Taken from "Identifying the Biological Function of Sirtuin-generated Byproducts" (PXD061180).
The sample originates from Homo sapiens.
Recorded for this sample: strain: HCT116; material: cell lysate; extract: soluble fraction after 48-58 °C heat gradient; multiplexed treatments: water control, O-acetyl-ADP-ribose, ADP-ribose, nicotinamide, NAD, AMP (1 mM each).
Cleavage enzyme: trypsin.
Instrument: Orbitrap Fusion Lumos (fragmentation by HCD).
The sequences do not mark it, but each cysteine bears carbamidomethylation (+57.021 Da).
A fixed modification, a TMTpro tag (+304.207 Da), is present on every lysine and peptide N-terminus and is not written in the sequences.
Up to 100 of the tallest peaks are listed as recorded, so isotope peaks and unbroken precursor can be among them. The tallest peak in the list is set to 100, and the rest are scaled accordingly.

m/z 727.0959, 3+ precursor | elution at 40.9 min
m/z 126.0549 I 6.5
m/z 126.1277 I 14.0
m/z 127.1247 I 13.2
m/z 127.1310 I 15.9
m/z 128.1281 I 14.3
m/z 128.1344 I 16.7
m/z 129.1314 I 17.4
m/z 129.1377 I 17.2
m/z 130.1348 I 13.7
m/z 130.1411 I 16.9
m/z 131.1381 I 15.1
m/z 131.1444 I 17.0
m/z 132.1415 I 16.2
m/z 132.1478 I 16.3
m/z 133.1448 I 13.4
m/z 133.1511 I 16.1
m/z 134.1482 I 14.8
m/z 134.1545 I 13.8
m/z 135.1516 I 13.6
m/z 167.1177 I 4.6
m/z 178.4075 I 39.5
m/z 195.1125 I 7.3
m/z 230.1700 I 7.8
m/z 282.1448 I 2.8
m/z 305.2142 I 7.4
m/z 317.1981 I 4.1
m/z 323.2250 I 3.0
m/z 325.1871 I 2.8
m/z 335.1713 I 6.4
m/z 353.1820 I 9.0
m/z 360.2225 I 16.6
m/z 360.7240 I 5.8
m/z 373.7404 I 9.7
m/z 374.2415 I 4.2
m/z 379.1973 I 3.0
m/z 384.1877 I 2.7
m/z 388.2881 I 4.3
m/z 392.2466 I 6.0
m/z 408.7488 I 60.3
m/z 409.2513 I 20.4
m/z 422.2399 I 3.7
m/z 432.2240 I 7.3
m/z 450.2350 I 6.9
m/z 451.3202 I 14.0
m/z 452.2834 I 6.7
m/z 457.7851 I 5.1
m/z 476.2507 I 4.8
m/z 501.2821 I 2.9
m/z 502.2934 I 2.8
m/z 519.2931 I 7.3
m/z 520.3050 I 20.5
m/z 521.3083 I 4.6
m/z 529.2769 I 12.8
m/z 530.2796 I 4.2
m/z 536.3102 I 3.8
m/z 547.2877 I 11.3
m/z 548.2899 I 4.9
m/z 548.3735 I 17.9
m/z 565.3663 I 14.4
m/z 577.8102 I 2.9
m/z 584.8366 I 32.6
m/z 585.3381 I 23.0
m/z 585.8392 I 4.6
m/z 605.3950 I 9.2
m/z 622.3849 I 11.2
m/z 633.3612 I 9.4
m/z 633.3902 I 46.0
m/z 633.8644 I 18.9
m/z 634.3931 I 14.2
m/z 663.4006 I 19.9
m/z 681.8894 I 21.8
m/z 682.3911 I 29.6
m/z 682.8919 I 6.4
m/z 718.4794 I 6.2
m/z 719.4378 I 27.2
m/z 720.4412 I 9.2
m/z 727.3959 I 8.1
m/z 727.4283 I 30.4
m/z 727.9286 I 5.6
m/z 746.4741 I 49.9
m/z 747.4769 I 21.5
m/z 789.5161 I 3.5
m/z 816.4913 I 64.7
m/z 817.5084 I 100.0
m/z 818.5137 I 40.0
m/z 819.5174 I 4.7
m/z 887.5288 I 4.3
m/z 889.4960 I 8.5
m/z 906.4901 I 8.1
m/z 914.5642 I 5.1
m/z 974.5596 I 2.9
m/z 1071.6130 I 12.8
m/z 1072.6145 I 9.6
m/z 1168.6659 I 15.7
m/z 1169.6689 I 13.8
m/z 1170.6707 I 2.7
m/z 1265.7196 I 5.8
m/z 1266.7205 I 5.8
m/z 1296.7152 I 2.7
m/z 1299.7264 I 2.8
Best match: SQLLAPPPPSAPPGNK
Confidence in the match: 0.99
Formula: C87[13C]14H165N21[15N]4O27 | Calculated monoisotopic mass: 2178.2658 Da | Precursor mass error: +0.0 ppm | Share of listed intensity explained: 81% | Cleavages seen: 15 of 15 | Taxon: Homo sapiens | Observed mass: 2178.266 Da
Matched peaks: reporter ion (126.1277) | reporter ion (127.1247) | reporter ion (127.1310) | reporter ion (128.1281) | reporter ion (128.1344) | reporter ion (129.1314) | reporter ion (129.1377) | reporter ion (130.1348) | reporter ion (130.1411) | reporter ion (131.1381) | reporter ion (131.1444) | reporter ion (132.1415) | reporter ion (132.1478) | reporter ion (133.1448) | reporter ion (133.1511) | reporter ion (134.1482) | reporter ion (134.1545) | reporter ion (135.1516) | internal PP-CO (167.1177) | internal PP (195.1125) | internal PPS (282.1448) | whole tag (305.2142) | internal PPSA (353.1820) | y_4++ (360.2225) | y_4++ isotope (360.7240) | internal PPPS (379.1973) | b_1 (392.2466) | y_5++ (408.7488) | y_5++ isotope (409.2513) | internal PPPSA (450.2350) | y_1 (451.3202) | internal PPPPS (476.2507) | b_2-H2O (502.2934) | b_2 (520.3050) | b_2 isotope (521.3083) | y_8++ (536.3102) | internal PPPPSA (547.2877) | internal PPPPSA isotope (548.2899) | y_2 (565.3663) | y_9++ (584.8366) | y_9++ isotope (585.3381) | y_9++ 2nd isotope (585.8392) | a_3 (605.3950) | y_3 (622.3849) | y_10++ (633.3612) | b_3 (633.3902) | b_3 isotope (634.3931) | y_11++ (681.8894) | y_11++ isotope (682.3911) | y_11++ 2nd isotope (682.8919) | a_4 (718.4794) | y_4 (719.4378) | y_4 isotope (720.4412) | b_4 (746.4741) | b_4 isotope (747.4769) | a_5 (789.5161) | y_5 (816.4913) | b_5 (817.5084) | b_5 isotope (818.5137) | b_5 2nd isotope (819.5174) | y_6 (887.5288) | b_6 (914.5642) | y_7 (974.5596) | y_8 (1071.6130) | y_8 isotope (1072.6145) | y_9 (1168.6659) | y_9 isotope (1169.6689) | y_9 2nd isotope (1170.6707) | y_10 (1265.7196) | y_10 isotope (1266.7205)